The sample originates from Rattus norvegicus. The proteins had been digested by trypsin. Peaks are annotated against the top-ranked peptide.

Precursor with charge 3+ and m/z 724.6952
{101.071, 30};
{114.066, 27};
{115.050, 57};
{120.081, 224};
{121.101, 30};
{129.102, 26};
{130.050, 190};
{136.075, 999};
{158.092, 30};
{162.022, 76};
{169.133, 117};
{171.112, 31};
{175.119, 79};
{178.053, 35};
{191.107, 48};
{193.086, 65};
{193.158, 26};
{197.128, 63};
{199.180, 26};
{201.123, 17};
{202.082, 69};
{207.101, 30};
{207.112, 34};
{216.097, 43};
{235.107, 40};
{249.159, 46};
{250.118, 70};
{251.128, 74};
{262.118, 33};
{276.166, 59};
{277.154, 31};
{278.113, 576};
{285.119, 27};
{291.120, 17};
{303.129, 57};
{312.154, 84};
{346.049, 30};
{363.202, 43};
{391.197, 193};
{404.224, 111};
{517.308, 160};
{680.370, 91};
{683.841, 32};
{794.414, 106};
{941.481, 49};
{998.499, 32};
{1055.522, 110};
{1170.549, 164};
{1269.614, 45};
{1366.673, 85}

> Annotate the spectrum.
immonium Y (136.075), b2 (278.113), immonium F (120.081), b3 (391.197), y10 (1170.549), y4 (517.308), internal PV-CO (169.133), y3 (404.224), y9 (1055.522), y6 (794.414), y5 (680.370), y12 (1366.673), internal PVD (312.154), y1 (175.119), a2 (250.118), internal SN (202.082), internal PV (197.128), y2 (276.166), internal SNT (303.129), b1 (115.050), y7 (941.481), internal YL-CO (249.159), y11 (1269.614), internal NT (216.097), a3 (363.202), internal FN (262.118), y12++ (683.841), y8 (998.499), internal YL (277.154), y1-NH3 (158.092), immonium Q (101.071), internal SNT-H2O (285.119), internal IS (201.123)

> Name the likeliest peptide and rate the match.
  (+43.01)-AYLISNTPVDGGFNYIQTR	probable